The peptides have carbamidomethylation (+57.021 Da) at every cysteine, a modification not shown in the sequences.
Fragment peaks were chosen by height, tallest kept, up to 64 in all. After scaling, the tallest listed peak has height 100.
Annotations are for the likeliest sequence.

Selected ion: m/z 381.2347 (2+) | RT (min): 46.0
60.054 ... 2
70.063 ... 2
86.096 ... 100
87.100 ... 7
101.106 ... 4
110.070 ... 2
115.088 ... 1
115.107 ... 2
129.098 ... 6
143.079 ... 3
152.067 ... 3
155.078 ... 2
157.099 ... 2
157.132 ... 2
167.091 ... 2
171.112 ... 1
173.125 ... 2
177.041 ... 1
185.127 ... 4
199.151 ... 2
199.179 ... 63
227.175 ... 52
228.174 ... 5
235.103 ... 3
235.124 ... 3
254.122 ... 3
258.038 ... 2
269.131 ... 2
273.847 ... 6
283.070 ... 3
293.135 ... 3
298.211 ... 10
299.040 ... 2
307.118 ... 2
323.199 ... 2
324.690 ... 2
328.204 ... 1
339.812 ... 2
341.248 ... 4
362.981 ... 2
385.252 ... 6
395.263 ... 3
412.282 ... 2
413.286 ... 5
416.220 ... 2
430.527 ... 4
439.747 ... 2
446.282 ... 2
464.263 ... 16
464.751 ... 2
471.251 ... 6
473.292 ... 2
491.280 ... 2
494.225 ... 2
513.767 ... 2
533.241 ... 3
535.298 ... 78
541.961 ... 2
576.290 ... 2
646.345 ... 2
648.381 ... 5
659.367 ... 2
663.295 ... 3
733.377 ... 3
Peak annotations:
464.263  y4
535.298  y5
648.381  y6
324.690  y6++
227.175  b2
298.211  b3
199.179  a2
143.079  int. AA
157.132  int. LA-CO
185.127  int. LA
86.096  immonium L/I
87.100  immonium L/I isotope
Proposed sequence: LLAAAFR
Probability: 45%
Other possibilities: none of these 55%
Observed mass: 760.455 Da

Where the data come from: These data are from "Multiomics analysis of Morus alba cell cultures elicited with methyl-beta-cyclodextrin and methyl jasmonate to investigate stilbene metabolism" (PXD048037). The sample comes from Morus alba. The sample: material: suspension culture cells; extract: total protein, phenol extraction, tryptic digest. Peptides were produced with trypsin as the protease. Acquisition: CID on 6550 iFunnel Q-TOF LC/MS.